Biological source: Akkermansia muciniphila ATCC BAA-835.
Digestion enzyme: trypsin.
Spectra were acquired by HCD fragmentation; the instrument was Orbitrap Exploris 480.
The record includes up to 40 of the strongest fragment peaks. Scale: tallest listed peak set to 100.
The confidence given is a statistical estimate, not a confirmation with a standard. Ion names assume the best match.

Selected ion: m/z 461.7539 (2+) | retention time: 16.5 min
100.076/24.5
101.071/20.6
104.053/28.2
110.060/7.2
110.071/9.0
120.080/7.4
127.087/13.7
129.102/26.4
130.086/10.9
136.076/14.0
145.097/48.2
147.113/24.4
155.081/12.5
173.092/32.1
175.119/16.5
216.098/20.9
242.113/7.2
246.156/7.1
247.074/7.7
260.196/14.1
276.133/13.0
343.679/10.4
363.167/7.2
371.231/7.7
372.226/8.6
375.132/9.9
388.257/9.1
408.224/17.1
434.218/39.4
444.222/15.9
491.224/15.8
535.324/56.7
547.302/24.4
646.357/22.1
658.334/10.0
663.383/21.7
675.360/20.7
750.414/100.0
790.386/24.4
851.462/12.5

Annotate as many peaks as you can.
147.11 -> y1; 260.20 -> y2; 388.26 -> y3; 535.32 -> y4; 663.38 -> y5; 750.41 -> y6; 851.46 -> y7; 173.09 -> b2; 129.10 -> y1-H2O; 130.09 -> y1-NH3; 371.23 -> y3-NH3; 646.36 -> y5-NH3; 155.08 -> b2-H2O; 242.11 -> b3-H2O; 145.10 -> a2; 216.10 -> int(SQ); 276.13 -> int(QF); 363.17 -> int(SQF); 491.22 -> int(SQFQ); 101.07 -> immonium Q; 120.08 -> immonium F

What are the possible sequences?
ATSQFQIK
Conf.: 99%

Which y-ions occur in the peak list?
y1, y2, y3, y4, y5, y6 and y7.

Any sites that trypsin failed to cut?
There are none.